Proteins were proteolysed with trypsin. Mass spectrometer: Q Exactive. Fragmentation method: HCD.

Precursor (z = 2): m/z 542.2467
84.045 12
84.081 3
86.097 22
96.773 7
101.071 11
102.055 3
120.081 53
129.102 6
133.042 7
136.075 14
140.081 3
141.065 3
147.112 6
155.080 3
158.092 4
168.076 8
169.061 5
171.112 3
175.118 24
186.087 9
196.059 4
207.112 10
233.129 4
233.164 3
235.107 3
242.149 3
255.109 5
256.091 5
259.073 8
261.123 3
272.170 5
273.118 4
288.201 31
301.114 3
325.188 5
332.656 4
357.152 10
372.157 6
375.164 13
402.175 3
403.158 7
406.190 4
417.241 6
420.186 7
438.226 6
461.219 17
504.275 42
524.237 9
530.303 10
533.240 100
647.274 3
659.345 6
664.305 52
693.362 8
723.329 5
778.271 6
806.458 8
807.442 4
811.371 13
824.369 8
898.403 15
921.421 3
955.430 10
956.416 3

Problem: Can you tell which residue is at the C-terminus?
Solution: Arginine, i.e. R.

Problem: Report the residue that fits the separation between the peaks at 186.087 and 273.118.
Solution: Spacing 87.031 -> serine (S), residue mass 87.032.

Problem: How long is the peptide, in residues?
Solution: 9 residues.

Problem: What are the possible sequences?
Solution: QGSFC[Carbamidomethyl]TDIR
Certainty: 0.99
Alternative assignments: none

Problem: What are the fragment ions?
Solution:
* 84.045 = imm Q-NH3
* 86.097 = imm L/I
* 101.071 = a1
* 120.081 = imm F
* 133.042 = imm C(cam)
* 158.092 = a2
* 168.076 = b2-H2O
* 169.061 = b2-NH3
* 175.118 = y1
* 186.087 = b2
* 207.112 = internal SF-CO
* 235.107 = internal SF
* 255.109 = b3-H2O
* 256.091 = b3-NH3
* 273.118 = b3
* 288.201 = y2
* 332.656 = y5++
* 402.175 = b4-H2O
* 403.158 = b4-NH3
* 406.190 = y6++
* 420.186 = b4
* 504.275 = y4
* 533.240 = prec-H2O++
* 647.274 = y5-NH3
* 664.305 = y5
* 811.371 = y6
* 898.403 = y7
* 955.430 = y8

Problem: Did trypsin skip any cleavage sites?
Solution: No.

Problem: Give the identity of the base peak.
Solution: m/z 533.240 represents prec-H2O++, namely the whole peptide after loss of water.

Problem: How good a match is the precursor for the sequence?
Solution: We calculate m/z 542.2480, so the error is -2.4 ppm.

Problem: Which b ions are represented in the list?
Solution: b2, b3 and b4.